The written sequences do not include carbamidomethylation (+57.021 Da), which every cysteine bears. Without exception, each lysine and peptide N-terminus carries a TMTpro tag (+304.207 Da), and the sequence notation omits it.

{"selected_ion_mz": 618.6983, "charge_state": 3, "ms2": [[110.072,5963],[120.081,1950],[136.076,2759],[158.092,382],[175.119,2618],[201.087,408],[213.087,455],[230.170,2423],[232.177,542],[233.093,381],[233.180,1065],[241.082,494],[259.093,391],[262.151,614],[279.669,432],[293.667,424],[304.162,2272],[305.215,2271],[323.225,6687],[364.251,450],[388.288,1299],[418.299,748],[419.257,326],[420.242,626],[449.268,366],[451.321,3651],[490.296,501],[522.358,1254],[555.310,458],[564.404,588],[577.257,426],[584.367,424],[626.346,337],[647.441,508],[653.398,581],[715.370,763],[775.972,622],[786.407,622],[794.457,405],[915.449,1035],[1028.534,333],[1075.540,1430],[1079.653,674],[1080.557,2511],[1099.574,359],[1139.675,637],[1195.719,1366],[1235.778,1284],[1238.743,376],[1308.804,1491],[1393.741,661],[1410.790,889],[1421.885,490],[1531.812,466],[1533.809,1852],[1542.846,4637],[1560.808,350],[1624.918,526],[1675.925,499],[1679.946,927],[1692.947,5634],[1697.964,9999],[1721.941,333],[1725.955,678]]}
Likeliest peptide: EKESLIIEER
P(correct): 90%
Modified residues: only the fixed ones
Elemental formula: C69[13C]14H142N16[15N]4O26
Precursor error: -1.3 ppm
Precursor neutral mass: 1853.073 Da
Fragment annotation: y(1) = 175.119, y(2) = 304.162, b(5) = 1195.719, b(6) = 1308.804, b(7) = 1421.885, b(8)++ = 775.972, y(1)-NH3 = 158.092, tag ion = 305.215

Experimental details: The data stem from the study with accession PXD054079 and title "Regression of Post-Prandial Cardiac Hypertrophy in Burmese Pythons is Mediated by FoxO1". The material is from Python bivittatus. Sample details: material: heart ventricle tissue; mixed: pooled feeding timepoints (TMT multiplex). Enzyme used for proteolysis: trypsin. Spectrometer: Q Exactive HF-X. Charge deconvolution was applied to those fragments whose charge was readable.